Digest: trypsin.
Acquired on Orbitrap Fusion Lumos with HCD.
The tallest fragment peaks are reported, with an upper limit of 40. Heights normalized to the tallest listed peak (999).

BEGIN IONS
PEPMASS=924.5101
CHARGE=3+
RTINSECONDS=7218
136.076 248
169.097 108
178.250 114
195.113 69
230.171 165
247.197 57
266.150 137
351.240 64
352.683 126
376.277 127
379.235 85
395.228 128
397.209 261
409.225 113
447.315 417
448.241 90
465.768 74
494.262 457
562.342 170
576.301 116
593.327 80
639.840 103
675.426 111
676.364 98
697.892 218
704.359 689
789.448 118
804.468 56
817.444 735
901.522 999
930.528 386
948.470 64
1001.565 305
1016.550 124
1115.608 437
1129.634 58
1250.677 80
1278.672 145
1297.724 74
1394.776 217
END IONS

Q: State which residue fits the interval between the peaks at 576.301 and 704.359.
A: The distance between the peaks is 128.058, which fits the residue mass of glutamine (Q), 128.059.

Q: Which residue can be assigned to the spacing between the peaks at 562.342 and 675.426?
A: Gap 113.084: leucine or isoleucine (L/I), residue mass 113.084.

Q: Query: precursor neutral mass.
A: Multiplying (m/z − 1.00728) by 3 gives a neutral mass of 2770.508 Da.

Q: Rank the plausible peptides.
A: (+229.16)-W(+31.99)QQILANYVPPALDPEIDAK(+229.16) (0.90)

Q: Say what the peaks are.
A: 136.08: immonium Y; 169.10: internal PA; 195.11: internal PP; 230.17: tag ion; 266.15: internal PPA; 376.28: y_1; 379.24: internal PPAL; 397.21: internal PALD; 447.32: y_2; 448.24: b_1; 494.26: internal PPALD; 562.34: y_3; 576.30: b_2; 675.43: y_4; 676.36: a_3; 697.89: y_11²⁺; 704.36: b_3; 789.45: a_4; 804.47: y_5; 817.44: b_4; 901.52: y_6; 930.53: b_5; 1001.57: b_6; 1016.55: y_7; 1115.61: b_7; 1129.63: y_8; 1250.68: a_8; 1278.67: b_8; 1297.72: y_10; 1394.78: y_11

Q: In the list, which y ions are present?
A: y1, y2, y3, y4, y5, y6, y7, y8, y10 and y11.

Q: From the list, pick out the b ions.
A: b1, b2, b3, b4, b5, b6, b7 and b8.

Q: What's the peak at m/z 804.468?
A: The ion y_5 gives the peak at m/z 804.468; it corresponds to the last 5 residues (EIDAK), charge 1+.